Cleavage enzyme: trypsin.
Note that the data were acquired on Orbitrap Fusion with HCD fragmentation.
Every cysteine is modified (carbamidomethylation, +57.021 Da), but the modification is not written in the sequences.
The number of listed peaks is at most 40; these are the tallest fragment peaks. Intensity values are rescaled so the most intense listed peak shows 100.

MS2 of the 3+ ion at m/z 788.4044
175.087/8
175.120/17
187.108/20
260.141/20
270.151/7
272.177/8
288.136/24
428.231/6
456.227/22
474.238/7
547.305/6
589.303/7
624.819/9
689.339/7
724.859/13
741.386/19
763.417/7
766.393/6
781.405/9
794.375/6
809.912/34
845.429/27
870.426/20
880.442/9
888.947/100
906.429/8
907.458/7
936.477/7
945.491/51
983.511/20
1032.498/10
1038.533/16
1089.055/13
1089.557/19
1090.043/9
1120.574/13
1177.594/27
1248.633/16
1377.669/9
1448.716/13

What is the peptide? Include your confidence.
SVTWISAGLAEAGHLEGHCLVR
Match probability: 99%

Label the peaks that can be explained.
175.120: y1
187.108: b2
260.141: int TW-CO
288.136: int TW
456.227: b4-H2O
474.238: b4
547.305: y4
589.303: y10++
624.819: y11++
689.339: y12++
724.859: y13++
741.386: y6
781.405: y14++
809.912: y15++
845.429: y16++
870.426: y7
880.442: y17-NH3++
888.947: y17++
936.477: y18-H2O++
945.491: y18++
983.511: y8
1038.533: y19++
1089.055: y20++
1089.557: y20++ 13C
1120.574: y9
1177.594: y10
1248.633: y11
1377.669: y12
1448.716: y13

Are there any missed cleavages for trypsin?
Zero missed sites.

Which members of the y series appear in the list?
y1, y4, y6, y7, y8, y9, y10, y11, y12, y13, y14, y15, y16, y17, y18, y19 and y20.

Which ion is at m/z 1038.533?
That's y19++ at m/z 1038.533, in other words the last 19 residues (WISAGLAEAGHLEGHCLVR), charge 2+.

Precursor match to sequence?
With a calculated m/z of 788.4023, the error comes to +2.6 ppm.